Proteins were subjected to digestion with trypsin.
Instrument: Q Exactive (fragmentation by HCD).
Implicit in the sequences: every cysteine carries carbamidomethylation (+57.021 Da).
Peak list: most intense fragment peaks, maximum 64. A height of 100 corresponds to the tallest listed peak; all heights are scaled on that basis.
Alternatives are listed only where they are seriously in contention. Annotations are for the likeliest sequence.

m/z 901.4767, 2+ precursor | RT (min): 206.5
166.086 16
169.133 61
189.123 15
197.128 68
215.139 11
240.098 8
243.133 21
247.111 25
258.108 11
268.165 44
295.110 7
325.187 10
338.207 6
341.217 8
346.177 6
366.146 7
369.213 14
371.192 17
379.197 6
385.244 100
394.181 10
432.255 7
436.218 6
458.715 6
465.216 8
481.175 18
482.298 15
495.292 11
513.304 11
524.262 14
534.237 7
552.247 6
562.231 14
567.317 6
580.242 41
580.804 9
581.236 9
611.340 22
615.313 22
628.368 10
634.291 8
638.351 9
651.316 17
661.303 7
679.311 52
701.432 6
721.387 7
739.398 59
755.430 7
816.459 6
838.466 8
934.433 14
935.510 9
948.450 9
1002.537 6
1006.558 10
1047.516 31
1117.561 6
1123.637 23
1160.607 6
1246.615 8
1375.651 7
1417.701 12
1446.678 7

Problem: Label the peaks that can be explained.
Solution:
189.12 → y2 +AV
385.24 → y4 +PV
513.30 → y5 +Q
755.43 → y7 +IE
1123.64 → y11
247.11 → b2 +VM[Oxidation]
394.18 → b3 +F
465.22 → b4 +A
580.24 → b5 +D
679.31 → b6 +V
934.43 → b9 +PTG
1047.52 → b10 +I
1160.61 → b11 +I
1417.70 → b13 +EQ
562.23 → b5-H2O
615.31 → b6-CH4SO
661.30 → b6-H2O
552.25 → a5
651.32 → a6
268.17 → internal PVA
325.19 → internal QPV
366.15 → internal M[Oxidation]FA
369.21 → internal PTGI
371.19 → internal IEQ
481.18 → internal M[Oxidation]FAD
482.30 → internal PTGII
611.34 → internal PTGIIE

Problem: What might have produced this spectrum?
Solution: VM[Oxidation]FADVPTGIIEQPVAV
P(correct): 0.99

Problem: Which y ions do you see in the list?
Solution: y2, y4, y5, y7 and y11.

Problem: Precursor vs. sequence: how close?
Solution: Calculation gives m/z 901.4739, hence an error of +3.1 ppm.

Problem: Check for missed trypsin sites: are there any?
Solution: Zero.

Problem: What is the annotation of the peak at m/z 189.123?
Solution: m/z 189.123 is labelled y2, which refers to the last 2 residues (AV), charge 1+.